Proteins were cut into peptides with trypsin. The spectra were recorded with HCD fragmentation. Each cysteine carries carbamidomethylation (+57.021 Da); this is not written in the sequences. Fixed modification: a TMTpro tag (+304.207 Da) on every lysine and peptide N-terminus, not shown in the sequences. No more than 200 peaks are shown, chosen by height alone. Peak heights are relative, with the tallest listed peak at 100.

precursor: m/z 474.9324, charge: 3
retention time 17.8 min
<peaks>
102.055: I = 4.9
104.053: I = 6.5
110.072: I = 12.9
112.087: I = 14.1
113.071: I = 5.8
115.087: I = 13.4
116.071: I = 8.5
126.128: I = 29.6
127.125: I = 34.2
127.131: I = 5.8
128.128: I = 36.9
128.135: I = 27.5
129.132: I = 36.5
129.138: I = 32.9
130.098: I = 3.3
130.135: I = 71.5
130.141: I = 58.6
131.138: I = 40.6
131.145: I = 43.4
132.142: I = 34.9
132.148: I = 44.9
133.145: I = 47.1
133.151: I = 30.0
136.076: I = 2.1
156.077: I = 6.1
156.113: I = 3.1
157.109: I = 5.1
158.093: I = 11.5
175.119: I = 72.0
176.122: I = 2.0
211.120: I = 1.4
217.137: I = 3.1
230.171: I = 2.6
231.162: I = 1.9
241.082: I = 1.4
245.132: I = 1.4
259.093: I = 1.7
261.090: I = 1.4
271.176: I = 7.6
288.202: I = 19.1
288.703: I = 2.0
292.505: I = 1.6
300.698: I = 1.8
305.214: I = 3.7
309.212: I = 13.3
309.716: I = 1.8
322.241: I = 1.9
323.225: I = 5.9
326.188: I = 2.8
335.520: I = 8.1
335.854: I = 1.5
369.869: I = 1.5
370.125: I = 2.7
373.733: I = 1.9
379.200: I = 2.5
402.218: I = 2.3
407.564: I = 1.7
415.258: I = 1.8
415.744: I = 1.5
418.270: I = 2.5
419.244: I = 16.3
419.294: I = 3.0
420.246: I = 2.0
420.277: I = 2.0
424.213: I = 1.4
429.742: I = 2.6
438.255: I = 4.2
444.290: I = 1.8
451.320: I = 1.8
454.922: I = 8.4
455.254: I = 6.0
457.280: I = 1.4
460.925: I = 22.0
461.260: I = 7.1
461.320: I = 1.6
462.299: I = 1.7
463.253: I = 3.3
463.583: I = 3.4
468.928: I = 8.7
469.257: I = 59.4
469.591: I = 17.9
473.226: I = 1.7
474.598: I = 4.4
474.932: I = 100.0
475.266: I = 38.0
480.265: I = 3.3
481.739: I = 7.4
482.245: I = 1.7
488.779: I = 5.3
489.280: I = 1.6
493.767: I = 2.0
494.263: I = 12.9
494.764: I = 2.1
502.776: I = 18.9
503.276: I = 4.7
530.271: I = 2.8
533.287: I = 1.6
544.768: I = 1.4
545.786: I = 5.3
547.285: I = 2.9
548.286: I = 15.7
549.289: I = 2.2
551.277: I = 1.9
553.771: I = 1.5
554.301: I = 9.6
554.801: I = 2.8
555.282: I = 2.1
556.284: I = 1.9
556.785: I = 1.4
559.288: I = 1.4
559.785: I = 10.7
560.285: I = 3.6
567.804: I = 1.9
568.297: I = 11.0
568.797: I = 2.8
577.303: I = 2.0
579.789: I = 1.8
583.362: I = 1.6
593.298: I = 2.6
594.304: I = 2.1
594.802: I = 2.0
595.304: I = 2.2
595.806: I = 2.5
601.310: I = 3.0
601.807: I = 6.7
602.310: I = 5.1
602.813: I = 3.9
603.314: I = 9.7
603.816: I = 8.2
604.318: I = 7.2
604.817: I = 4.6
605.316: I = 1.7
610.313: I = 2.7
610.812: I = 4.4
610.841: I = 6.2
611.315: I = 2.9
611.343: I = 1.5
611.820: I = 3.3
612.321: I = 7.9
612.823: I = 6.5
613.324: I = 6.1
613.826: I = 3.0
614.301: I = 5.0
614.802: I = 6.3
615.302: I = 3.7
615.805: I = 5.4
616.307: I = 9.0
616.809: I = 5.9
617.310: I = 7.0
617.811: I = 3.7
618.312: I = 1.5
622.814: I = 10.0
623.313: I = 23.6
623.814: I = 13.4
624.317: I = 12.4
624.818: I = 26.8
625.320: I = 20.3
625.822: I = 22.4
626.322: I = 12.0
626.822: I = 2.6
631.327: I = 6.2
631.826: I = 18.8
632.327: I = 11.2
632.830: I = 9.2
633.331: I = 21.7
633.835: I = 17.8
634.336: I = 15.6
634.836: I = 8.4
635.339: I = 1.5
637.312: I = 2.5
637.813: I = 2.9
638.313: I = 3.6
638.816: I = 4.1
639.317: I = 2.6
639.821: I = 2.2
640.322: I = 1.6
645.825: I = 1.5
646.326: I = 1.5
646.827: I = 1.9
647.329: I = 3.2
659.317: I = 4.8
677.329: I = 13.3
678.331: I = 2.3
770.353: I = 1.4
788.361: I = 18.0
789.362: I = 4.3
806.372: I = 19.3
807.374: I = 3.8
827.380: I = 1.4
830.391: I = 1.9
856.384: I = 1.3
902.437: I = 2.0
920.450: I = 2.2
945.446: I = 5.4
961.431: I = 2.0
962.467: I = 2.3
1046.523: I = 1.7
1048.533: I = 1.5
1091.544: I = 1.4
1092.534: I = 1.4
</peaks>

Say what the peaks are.
- immonium E, 102.055
- immonium M, 104.053
- immonium R-NH3, 112.087
- reporter, 126.128
- reporter, 127.125
- reporter, 127.131
- reporter, 128.128
- reporter, 128.135
- reporter, 129.132
- reporter, 129.138
- reporter, 130.135
- reporter, 130.141
- reporter, 131.138
- reporter, 131.145
- reporter, 132.142
- reporter, 132.148
- reporter, 133.145
- reporter, 133.151
- y1-H2O, 157.109
- y1-NH3, 158.093
- y1, 175.119
- y1 M+1, 176.122
- int MI-CO, 217.137
- b1^2, 231.162
- int EE-H2O, 241.082
- int MI, 245.132
- int EE, 259.093
- int EM, 261.090
- y2-NH3, 271.176
- y2, 288.202
- b2-NH3^2, 300.698
- cleaved tag, 305.214
- b2^2, 309.212
- b2^2 M+1, 309.716
- b3^2, 373.733
- y3-NH3, 402.218
- y3, 419.244
- y3 M+1, 420.246
- b4-NH3^2, 429.742
- b4^2, 438.255
- b1, 461.320
- p-H2O^3, 468.928
- p-NH3^3, 469.257
- p-NH3^3 M+1, 469.591
- y7-NH3^2, 473.226
- p^3, 474.932
- p^3 M+1, 475.266
- y7^2, 481.739
- y7^2 M+1, 482.245
- b5-H2O^2, 493.767
- b5-NH3^2, 494.263
- b5-NH3^2 M+1, 494.764
- b5^2, 502.776
- b5^2 M+1, 503.276
- y4-H2O, 530.271
- y4, 548.286
- y4 M+1, 549.289
- b6-H2O^2, 559.288
- b6-NH3^2, 559.785
- b6-NH3^2 M+1, 560.285
- b6^2, 568.297
- b6^2 M+1, 568.797
- y5-H2O, 659.317
- y5, 677.329
- y5 M+1, 678.331
- y6-H2O, 788.361
- y6-H2O M+1, 789.362
- y6, 806.372
- y6 M+1, 807.374
- y7-NH3, 945.446
- y7, 962.467

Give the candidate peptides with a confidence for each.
{"RREEEMIR": 0.99}

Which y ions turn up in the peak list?
y1, y2, y3, y4, y5, y6 and y7.

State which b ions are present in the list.
b1, b2, b3, b4, b5 and b6.

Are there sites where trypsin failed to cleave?
2 missed: after R1 and R2.

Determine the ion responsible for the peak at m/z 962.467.
m/z 962.467 is due to y7, that is, the last 7 residues (REEEMIR), charge 1+.